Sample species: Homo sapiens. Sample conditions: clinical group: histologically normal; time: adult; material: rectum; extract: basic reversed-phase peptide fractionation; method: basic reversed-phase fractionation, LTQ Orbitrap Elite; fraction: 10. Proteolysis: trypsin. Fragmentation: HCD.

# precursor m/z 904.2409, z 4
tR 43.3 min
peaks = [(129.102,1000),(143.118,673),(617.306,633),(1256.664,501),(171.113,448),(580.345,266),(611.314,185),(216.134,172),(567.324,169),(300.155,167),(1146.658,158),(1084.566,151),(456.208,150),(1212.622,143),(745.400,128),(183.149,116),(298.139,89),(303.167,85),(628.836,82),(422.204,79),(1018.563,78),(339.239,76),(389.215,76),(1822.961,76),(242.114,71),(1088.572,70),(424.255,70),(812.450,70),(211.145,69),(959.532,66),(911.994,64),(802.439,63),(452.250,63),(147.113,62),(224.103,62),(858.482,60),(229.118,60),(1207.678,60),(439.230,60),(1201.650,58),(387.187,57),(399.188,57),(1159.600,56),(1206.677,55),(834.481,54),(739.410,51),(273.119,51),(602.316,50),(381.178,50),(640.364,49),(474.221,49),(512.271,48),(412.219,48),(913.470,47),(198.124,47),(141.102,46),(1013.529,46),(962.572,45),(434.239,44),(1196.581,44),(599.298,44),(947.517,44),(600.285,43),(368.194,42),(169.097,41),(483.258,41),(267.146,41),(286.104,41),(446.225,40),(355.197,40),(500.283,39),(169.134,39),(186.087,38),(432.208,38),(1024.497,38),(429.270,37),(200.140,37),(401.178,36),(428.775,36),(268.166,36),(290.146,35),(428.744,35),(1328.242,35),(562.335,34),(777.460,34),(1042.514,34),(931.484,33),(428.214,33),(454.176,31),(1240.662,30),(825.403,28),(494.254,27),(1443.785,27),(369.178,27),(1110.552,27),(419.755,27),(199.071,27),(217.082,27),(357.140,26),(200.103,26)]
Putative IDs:
1. AVESSKPLSNAQPSGPLKPVGNAKPAETLKPMGNAK (high)
Elemental formula: C157H265N45O50S
Theoretical neutral mass: 3612.9298 Da
Backbone bonds with an ion: 19 of 35
From protein: Myosin light chain kinase, smooth muscle (MYLK, Q15746)
Taxon: Homo sapiens
Precursor neutral mass: 3612.934 Da
Fragment matches:
129.102: y1-18
143.118: a2
617.306: y6
1256.664: y12
171.113: b2
580.345: internal-PSGPLK
611.314: internal-PLSNAQ
216.134: internal-SK
567.324: internal-PVGNAK
300.155: b3
1084.566: b11
456.208: b5-18
1212.622: b12
745.400: y7
183.149: internal-PL-28
298.139: internal-PAE
303.167: internal-SSK
628.836: y12^2
339.239: internal-KPL
389.215: y4
1822.961: y18
242.114: internal-PSG
1088.572: y10
812.450: b8
211.145: internal-PL
959.532: y9
911.994: y18^2
452.250: internal-PSGPL
147.113: y1
224.103: internal-PSG-18
858.482: y8
229.118: internal-VE
439.230: internal-PVGNA
1201.650: y24^2
387.187: b4
399.188: internal-PAET
1159.600: y11
273.119: internal-SNA
602.316: b6
640.364: internal-PAETLK
474.221: b5
512.271: internal-PAETL
412.219: internal-PLSN
198.124: internal-SK-18
141.102: internal-PA-28
1013.529: b10
600.285: y6-17
368.194: internal-PVGN
169.097: internal-PA
483.258: internal-PLSNA
446.225: a5
355.197: internal-SGPL
186.087: internal-NA
432.208: internal-ESSK
200.140: y2-18
401.178: internal-SNAQ
268.166: internal-GPL
369.178: b4-18
199.071: internal-ES-18
217.082: internal-ES
200.103: internal-AQ